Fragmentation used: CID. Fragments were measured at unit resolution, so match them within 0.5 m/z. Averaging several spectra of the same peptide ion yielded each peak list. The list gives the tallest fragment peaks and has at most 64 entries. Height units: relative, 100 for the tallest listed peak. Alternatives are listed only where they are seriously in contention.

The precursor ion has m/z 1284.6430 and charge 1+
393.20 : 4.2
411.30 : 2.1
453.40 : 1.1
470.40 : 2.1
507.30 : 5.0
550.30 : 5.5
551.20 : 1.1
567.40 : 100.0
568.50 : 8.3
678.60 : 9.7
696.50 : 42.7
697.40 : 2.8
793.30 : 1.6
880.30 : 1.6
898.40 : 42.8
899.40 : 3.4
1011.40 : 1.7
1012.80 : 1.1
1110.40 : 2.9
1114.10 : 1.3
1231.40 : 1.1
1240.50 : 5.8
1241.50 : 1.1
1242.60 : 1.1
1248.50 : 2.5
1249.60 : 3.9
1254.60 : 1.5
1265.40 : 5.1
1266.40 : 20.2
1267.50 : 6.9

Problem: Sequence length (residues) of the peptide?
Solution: 12 residues in total.

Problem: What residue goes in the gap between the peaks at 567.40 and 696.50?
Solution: The separation is 129.10, consistent with glutamate (E) at residue mass 129.04.

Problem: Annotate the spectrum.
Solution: 567.40 y5, 696.50 y6 +E, 898.40 y8 +SD, 678.60 y6-H2O, 1266.40 p-H2O, 568.50 y5 iso1, 697.40 y6 iso1, 899.40 y8 iso1

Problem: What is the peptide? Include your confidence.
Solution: AVTDSDEPPVVR
Certainty: near certain